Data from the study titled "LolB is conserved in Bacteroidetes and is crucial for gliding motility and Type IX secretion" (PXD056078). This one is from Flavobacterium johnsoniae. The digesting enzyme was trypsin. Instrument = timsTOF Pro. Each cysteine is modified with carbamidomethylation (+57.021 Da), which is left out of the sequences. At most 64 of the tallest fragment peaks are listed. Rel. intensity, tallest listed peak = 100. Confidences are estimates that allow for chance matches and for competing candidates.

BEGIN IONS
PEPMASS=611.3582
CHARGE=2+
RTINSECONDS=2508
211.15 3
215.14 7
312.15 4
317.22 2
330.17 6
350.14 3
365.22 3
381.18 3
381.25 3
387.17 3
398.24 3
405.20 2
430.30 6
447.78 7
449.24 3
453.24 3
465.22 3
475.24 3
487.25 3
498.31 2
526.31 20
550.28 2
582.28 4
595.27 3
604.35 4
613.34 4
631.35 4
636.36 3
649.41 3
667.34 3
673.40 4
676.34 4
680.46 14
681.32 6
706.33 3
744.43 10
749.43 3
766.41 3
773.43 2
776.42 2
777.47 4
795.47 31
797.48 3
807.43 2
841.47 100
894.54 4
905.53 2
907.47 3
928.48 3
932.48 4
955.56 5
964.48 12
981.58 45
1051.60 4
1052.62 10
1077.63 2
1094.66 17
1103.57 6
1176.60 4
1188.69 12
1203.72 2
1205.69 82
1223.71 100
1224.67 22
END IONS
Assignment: GIPLPAANVLEK
Assignment confidence: probable, 85%
Elemental formula: C56H96N14O16 | Explained intensity: 22% | Backbone bonds with an ion: 4 of 11 | Protein: SusC-like TonB-dependent receptor (Fjoh_3127, A5FF77) | Position in protein: 35-46 | Organism: Flavobacterium johnsoniae | Measured neutral mass: 1220.702 Da
Peak labels:
b4 381.25
int PAANV 453.24
y10++ 526.31
y6 673.40
y7 744.43
y8 841.47
y10 1051.60
Probable second peptide in the scan: ELSVDHLLGIK, charge 2, m/z 612.35; its peaks: b3 330.17, y4 430.30, b6 681.32, y7 795.47, y8 894.54, y9 981.58, y10 1094.66